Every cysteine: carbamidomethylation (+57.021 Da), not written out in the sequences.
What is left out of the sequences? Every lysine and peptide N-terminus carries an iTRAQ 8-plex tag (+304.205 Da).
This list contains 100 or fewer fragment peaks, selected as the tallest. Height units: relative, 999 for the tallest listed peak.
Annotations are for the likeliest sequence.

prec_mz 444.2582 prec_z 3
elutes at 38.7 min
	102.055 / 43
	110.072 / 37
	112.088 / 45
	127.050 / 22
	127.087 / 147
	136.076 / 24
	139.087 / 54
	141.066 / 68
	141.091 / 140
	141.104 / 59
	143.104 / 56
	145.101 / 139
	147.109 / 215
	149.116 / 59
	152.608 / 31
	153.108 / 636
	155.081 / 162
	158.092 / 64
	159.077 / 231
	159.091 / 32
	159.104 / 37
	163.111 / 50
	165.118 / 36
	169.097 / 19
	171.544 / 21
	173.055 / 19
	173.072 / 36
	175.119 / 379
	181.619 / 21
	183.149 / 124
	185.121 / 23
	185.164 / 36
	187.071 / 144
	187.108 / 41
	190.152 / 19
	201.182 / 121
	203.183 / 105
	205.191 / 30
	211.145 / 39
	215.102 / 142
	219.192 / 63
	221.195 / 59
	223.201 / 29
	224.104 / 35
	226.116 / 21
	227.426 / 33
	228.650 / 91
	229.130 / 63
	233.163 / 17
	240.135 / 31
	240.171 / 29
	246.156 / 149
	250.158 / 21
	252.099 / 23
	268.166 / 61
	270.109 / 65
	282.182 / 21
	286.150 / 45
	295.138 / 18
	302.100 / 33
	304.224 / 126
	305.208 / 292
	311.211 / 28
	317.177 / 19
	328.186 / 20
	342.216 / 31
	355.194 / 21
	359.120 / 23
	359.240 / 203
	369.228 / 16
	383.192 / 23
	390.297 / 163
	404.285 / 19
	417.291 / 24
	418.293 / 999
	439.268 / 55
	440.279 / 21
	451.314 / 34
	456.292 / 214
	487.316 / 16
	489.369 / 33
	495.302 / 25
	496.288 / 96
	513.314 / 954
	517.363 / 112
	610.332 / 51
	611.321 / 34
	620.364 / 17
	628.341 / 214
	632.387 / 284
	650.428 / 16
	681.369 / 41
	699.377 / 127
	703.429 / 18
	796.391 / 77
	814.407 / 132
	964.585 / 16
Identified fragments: 112.09: Imm-R-17; 127.09: internal GP-28; 155.08: internal GP; 158.09: y(1)-17; 159.08: internal DA-28; 173.06: internal DG; 175.12: y(1); 183.15: internal PL-28; 187.07: internal DA; 187.11: internal VD-28; 211.15: internal PL; 215.10: internal VD; 228.65: y(4)(2+); 229.13: y(2)-17; 246.16: y(2); 268.17: internal GPL; 270.11: internal DGP; 282.18: internal PLA; 302.10: internal DAD; 342.22: y(3)-17; 359.12: internal DADG; 359.24: y(3); 383.19: internal DGPL; 390.30: a(1); 418.29: b(1); 439.27: y(4)-17; 456.29: y(4); 489.37: a(2); 496.29: y(5)-17; 513.31: y(5); 517.36: b(2); 610.33: y(6)-18; 628.34: y(6); 632.39: b(3); 681.37: y(7)-18; 699.38: y(7); 703.43: b(4); 796.39: y(8)-18; 814.41: y(8)
Putative IDs:
1. LVDADGPLAR: very high, 99%
Modifications: only the fixed ones
Elemental formula: C51[13C]7H99N16[15N]O18
Monoisotopic mass: 1329.7559 Da
Precursor error: -2.4 ppm
Matched intensity: 64%
Organism: Capra hircus
Measured neutral mass: 1329.753 Da
Residues the ladder does not order: none

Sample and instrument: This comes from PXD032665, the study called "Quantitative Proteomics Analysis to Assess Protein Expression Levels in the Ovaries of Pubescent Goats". organism=Capra hircus. The sample: strain: Anhui white goat; material: ovary; itraq mix: prepubertal and pubertal ovaries. The sample was digested using trypsin. Mass spectrometer used: Q Exactive HF.